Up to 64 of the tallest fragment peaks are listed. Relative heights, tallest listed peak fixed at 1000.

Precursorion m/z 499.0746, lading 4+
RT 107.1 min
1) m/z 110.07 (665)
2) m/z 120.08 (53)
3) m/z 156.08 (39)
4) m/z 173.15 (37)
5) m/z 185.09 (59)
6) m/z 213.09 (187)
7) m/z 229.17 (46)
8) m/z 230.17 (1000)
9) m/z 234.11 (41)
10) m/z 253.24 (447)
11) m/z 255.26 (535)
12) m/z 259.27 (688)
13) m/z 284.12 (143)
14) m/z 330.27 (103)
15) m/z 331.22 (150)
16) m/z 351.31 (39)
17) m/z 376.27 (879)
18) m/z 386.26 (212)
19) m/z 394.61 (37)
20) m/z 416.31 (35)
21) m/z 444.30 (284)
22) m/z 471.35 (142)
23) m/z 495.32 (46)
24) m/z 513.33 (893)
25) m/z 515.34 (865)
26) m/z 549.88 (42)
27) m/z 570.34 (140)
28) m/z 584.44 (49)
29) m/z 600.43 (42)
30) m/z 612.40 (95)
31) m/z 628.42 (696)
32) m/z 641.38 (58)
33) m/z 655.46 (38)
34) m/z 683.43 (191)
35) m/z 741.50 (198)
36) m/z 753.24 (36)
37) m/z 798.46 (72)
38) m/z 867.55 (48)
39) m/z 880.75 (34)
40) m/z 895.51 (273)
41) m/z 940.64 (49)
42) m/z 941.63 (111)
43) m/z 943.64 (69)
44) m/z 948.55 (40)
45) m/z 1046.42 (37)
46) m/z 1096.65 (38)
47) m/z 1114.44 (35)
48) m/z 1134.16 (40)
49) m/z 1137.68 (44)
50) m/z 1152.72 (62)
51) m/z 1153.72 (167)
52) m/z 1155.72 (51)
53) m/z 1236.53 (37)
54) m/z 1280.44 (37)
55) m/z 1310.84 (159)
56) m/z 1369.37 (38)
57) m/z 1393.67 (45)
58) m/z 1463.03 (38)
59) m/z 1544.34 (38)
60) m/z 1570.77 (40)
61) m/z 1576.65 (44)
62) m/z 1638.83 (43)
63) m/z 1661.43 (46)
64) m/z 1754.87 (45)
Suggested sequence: [TMT6plex]-TLAIIK[TMT6plex]PDAVHK[TMT6plex] - almost certain
Modifications: a TMT 6/10/11-plex tag on the N-terminus, a TMT 6/10/11-plex tag on K6 and a TMT 6/10/11-plex tag on K12 | Formula: C84[13C]12H164N19[15N]3O22 | Error: -0.6 ppm | Share of listed intensity explained: 67% | Bond coverage: 11 of 11 | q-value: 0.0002 | Taxon: Mytilus galloprovincialis | Stretches of unproven order: none
Explained peaks: 110.07 (immonium H); 185.09 (int. PD-CO); 213.09 (int. PD); 230.17 (whole tag); 284.12 (int. PDA); 331.22 (b1); 376.27 (y1); 416.31 (a2); 444.30 (b2); 471.35 (int. IK[TMT6plex]); 495.32 (y2-H2O); 513.33 (y2); 515.34 (b3); 549.88 (b6++); 570.34 (int. K[TMT6plex]PD); 584.44 (int. IIK[TMT6plex]); 600.43 (a4); 612.40 (y3); 628.42 (b4); 641.38 (int. K[TMT6plex]PDA); 683.43 (y4); 741.50 (b5); 798.46 (y5); 895.51 (y6); 1310.84 (b8)

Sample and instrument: This one is from Mytilus galloprovincialis. Sample conditions: run type: fraction series; material: gills; mixed conditions: control, solvent control (acetone) and TDCPP 10 µg/L at 7 and 28 days; extract: high pH reversed-phase peptide fraction; fraction: fraction 7. For digestion, trypsin was used. The measurements were made on LTQ Orbitrap Elite.